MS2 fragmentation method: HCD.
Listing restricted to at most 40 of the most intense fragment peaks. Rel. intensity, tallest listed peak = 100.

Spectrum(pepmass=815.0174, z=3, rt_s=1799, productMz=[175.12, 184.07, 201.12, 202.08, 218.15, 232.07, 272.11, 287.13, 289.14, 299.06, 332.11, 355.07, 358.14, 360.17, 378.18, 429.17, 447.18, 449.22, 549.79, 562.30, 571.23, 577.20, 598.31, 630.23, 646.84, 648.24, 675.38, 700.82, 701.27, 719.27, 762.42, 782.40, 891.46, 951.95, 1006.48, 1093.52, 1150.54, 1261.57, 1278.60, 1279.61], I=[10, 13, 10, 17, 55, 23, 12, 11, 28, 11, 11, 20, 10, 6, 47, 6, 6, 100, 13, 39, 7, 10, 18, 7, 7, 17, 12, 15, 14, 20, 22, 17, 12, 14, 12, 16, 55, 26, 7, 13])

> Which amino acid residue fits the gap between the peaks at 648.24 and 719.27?
The gap is 71.03, which matches alanine (A), residue mass 71.04.

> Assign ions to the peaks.
mz,ion
184.07,b3-18
201.12,y2-17
202.08,b3
218.15,y2
232.07,int(AC[Carbamidomethyl])
287.13,int(SQA)
332.11,int(SDE)
360.17,y3-18
378.18,y3
449.22,y4
562.30,y5
577.20,b6
630.23,b7-18
648.24,b7
675.38,y6
701.27,b8-18
719.27,b8
762.42,y7
891.46,y8
1006.48,y9
1093.52,y10
1150.54,y11
1261.57,y12-17
1278.60,y12

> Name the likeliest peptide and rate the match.
- GGSC[Carbamidomethyl]SQAASSNSAQGSDESLIAC[Carbamidomethyl]KA (near certain, 99%)

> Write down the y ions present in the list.
y2, y3, y4, y5, y6, y7, y8, y9, y10, y11 and y12.